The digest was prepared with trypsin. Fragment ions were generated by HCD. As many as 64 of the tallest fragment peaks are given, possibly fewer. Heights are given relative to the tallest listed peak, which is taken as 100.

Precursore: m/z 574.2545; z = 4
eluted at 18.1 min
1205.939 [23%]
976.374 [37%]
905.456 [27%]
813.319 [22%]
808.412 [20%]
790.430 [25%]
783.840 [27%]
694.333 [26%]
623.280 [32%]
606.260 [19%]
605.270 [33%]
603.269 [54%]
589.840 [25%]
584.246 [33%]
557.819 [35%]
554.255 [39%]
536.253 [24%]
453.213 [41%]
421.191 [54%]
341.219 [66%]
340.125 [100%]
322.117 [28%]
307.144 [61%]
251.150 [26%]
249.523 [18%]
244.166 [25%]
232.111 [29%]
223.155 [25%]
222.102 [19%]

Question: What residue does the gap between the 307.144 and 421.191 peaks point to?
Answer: Gap: 114.047 | Match: asparagine (N) | Residue mass: 114.043

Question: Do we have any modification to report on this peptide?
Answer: Yes. On the peptide: carbamidomethylation on C18.

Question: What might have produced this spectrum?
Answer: DSHITSAQNNHIYDNYNC(cam)K
Certainty: very high

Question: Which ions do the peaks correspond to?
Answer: 340.13 b_3+ | 307.14 y_2+ | 603.27 b_11++ | 421.19 y_3+ | 453.21 b_4+ | 554.26 b_5+ | 976.37 y_7+ | 584.25 y_4+ | 623.28 b_6-H2O+ | 322.12 b_3-H2O+ | 251.15 int(HI) | 223.16 int(HI-CO) | 536.25 b_5-H2O+ | 813.32 y_6+

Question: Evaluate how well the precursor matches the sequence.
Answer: Compared with the calculated m/z (574.2527), the error amounts to +3.1 ppm.

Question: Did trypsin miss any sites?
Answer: None were missed.